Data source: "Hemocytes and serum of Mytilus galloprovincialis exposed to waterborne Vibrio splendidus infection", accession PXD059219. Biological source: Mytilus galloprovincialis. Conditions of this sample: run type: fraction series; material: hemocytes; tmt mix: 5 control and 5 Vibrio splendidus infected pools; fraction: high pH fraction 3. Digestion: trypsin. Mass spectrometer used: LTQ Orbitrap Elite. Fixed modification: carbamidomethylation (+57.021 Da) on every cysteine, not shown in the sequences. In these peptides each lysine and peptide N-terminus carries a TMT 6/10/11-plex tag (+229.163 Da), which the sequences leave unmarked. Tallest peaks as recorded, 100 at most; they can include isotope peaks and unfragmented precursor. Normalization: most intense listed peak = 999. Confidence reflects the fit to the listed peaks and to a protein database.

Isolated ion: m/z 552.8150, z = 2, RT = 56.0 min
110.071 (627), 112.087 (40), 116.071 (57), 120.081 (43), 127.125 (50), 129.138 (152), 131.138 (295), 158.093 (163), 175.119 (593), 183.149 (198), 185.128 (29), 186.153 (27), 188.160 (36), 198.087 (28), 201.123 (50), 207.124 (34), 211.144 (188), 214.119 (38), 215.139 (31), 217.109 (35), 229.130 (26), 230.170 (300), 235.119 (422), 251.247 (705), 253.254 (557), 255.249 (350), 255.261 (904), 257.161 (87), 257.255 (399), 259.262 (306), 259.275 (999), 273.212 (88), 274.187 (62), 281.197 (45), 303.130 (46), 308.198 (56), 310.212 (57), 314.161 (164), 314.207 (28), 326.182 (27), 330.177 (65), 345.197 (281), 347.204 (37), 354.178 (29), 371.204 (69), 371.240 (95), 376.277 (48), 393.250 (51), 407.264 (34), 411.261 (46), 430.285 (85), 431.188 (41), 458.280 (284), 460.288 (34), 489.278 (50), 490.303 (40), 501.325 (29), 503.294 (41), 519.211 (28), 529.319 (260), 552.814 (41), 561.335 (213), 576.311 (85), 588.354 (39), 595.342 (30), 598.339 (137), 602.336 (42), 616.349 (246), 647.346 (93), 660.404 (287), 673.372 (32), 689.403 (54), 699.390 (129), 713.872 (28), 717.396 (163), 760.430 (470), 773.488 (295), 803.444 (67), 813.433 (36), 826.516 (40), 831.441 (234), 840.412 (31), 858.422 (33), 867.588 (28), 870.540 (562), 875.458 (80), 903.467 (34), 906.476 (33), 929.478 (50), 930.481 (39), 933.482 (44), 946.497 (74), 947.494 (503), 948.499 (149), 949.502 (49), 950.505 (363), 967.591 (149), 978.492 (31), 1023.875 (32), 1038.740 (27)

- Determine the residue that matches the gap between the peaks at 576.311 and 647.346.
  Spacing 71.035 -> alanine (A), residue mass 71.037.

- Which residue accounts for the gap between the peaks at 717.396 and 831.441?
  Delta = 114.045; match: asparagine (N) (residue mass 114.043).

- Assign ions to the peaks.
  175.119 -> y1, 760.430 -> y7, 230.170 -> whole tag, 131.138 -> reporter, 458.280 -> b2, 345.197 -> b1, 529.319 -> b3, 616.349 -> b4, 831.441 -> b6, 158.093 -> y1-17, 717.396 -> b5, 129.138 -> reporter, 598.339 -> b4-18, 699.390 -> b5-18, 647.346 -> y6, 257.161 -> y2-17, 576.311 -> y5, 430.285 -> a2, 371.204 -> y3-17, 803.444 -> a6, 274.187 -> y2, 689.403 -> a5, 127.125 -> reporter, 489.278 -> y4, 303.130 -> internal STN, 552.814 -> precursor^2+, 112.087 -> imm(R-17), 588.354 -> a4, 813.433 -> b6-18, 501.325 -> a3

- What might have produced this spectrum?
  DLASTNVR [99%]